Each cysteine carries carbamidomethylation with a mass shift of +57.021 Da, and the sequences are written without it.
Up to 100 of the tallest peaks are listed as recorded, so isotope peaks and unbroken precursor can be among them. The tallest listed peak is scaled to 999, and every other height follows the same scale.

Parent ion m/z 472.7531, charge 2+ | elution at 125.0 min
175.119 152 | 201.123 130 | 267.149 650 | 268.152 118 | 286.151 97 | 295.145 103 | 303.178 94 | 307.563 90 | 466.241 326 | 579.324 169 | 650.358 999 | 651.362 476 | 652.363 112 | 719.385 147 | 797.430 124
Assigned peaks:
175.119  y1
267.149  a2
268.152  a2 iso1
286.151  y2-NH3
295.145  b2
303.178  y2
466.241  y3
579.324  y4
650.358  y5
651.362  y5 iso1
652.363  y5 iso2
797.430  y6
Best candidate: FFALYQR, 0.99
PTMs: none | Molecular formula: C47H65N11O10 | Calculated monoisotopic mass: 943.4916 Da | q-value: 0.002

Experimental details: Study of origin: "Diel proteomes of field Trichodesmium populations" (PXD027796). Experimental condition: organism: Trichodesmium; material: colonies of mixed morphology; setting: open ocean surface, subtropical Atlantic; extract: SDS protein extract, tryptic digest. Digestion of the proteins employed trypsin. Recorded on Q Exactive HF.